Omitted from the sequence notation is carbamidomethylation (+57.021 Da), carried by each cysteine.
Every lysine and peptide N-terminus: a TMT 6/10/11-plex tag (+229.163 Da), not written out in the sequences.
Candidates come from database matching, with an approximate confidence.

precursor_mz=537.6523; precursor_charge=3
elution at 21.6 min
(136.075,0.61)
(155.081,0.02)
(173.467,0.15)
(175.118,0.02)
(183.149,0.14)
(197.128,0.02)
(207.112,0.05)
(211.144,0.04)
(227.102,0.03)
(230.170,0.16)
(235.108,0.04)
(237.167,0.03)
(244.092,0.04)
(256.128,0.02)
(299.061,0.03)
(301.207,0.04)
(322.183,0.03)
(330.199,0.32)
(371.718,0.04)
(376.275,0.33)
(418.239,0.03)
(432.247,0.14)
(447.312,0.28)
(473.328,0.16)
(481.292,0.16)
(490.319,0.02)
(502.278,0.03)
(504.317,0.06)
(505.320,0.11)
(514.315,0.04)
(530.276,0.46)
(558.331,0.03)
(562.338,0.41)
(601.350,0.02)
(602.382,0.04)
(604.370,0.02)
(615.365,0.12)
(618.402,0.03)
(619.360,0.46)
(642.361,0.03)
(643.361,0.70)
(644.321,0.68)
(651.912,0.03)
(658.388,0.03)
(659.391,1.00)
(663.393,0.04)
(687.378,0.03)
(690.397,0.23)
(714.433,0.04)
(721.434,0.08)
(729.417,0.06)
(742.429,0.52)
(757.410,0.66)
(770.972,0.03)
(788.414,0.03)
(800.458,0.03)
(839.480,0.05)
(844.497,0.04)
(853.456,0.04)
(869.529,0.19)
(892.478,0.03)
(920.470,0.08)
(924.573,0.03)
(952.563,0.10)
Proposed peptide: DGQIVPIPGEK
Probability correct: 0.99
Other candidates: none in contention
Elemental formula: C67[13C]8H125N15[15N]2O21
Calculated monoisotopic mass: 1609.9445 Da
Precursor error: -5.8 ppm
Explained intensity: 51%
From protein: Uncharacterized protein (CTHT_0040760, G0SA25)
Residues: 88-98
Organism: Chaetomium thermophilum
Order not shown by the fragments: D1-Q3
Annotation:
  659.39 y4
  643.36 b4
  742.43 b5
  530.28 b3
  562.34 y3
  376.28 y1
  330.20 y4(2+)
  869.53 y6
  230.17 intact tag
  183.15 internal-PI-28
  615.37 a4
  505.32 y2
  952.56 b7
  839.48 b6
  211.14 internal-PI
  714.43 a5
  924.57 a7
  642.36 y4-17
  502.28 a3
  155.08 internal-PG
  197.13 internal-VP

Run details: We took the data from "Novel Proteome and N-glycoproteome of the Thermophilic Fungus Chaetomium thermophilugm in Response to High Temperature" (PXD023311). Sample organism: Thermochaetoides thermophila. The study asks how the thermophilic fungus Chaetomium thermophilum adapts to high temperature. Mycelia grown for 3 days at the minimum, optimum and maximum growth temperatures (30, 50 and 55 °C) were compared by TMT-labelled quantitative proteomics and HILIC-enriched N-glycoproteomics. Sample details: strain: CGMCC 3.17990; material: mycelium; medium: CCM medium; time: 3 days growth; temperature: 30, 50 and 55 °C mixed in one TMT set; fraction: 16. Proteins were subjected to digestion with trypsin. The fragmentation method was HCD, and the measurements were made on Q Exactive Plus.